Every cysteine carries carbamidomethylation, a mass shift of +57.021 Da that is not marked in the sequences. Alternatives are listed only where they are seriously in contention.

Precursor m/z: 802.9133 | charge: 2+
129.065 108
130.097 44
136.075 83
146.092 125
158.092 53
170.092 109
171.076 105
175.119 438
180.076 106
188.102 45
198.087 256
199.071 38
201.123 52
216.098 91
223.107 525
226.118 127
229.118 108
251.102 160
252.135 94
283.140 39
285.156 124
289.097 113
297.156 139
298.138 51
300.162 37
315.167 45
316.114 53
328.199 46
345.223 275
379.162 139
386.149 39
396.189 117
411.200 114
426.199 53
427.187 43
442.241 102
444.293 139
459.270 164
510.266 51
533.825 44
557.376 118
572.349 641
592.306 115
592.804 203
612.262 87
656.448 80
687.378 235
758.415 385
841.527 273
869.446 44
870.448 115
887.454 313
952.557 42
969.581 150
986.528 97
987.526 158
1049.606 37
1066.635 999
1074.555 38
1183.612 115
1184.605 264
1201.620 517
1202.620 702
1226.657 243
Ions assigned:
* 175.119 = y1 +R
* 345.223 = y3 +AV
* 444.293 = y4 +V
* 557.376 = y5 +I
* 656.448 = y6 +V
* 841.527 = y8 +GQ
* 969.581 = y9 +Q
* 1066.635 = y10 +P
* 533.825 = y10++
* 1226.657 = y11 +C
* 251.102 = b2 +SY
* 379.162 = b3 +Q
* 158.092 = y1-NH3
* 328.199 = y3-NH3
* 952.557 = y9-NH3
* 1049.606 = y10-NH3
* 223.107 = a2
* 283.140 = int(PQG)
* 285.156 = int(GQV)
* 386.149 = int(QCP)
* 411.200 = int(PQGQ)
* 510.266 = int(PQGQV)
* 136.075 = imm. Y
Assignment: SYQCPQGQVIVAVR [99%]
Calculated mass: 1603.8141 Da
Mass error: -1.3 ppm
Bonds covered: 10 of 13
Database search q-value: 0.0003
Protein's organism: Homo sapiens
Measured neutral mass: 1603.812 Da
Specificity: one end was not made by the enzyme

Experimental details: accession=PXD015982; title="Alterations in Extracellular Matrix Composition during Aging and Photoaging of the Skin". Biological source: Homo sapiens. The sample: material: skin, inner arm (sun-protected). For digestion, trypsin was used. Instrument of acquisition: LTQ Orbitrap Velos.